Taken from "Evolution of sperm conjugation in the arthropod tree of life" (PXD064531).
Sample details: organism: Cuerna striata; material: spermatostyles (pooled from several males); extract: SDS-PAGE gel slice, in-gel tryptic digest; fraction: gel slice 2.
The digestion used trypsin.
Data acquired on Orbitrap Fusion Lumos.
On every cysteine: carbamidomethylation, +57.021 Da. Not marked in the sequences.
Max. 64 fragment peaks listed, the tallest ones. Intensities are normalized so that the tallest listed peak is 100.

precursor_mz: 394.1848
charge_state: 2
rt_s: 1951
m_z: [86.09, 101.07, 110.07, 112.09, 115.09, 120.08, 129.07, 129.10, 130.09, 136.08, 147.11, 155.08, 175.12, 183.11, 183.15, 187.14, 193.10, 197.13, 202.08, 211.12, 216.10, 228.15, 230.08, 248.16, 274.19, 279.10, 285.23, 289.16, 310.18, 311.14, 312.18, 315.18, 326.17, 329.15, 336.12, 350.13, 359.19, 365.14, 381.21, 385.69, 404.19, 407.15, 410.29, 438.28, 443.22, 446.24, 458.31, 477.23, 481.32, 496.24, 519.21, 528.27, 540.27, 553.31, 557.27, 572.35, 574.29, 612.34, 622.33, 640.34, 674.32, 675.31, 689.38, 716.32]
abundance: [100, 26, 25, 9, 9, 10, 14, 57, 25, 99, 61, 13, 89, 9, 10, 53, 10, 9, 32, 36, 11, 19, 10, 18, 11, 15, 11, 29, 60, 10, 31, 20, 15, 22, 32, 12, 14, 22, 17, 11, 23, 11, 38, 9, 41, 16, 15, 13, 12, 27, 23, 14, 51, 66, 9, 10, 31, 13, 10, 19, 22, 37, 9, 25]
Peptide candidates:
  AGYDAYK | 99%
Mods: none
Chemical formula: C36H50N8O12
Calculated mass: 786.3548 Da
Matched intensity: 29%
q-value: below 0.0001
Protein match: Alpha-1,4 glucan phosphorylase (g.41784, A0A1B6GWD3)
Observed mass: 786.355 Da
Annotated peaks: 101.07: a2 | 129.07: b2 | 129.10: y1-18 | 130.09: y1-17 | 136.08: immonium Y | 147.11: y1 | 310.18: y2 | 336.12: int GYD | 350.13: int YDA | 381.21: y3 | 407.15: b4 | 496.24: y4 | 716.32: y6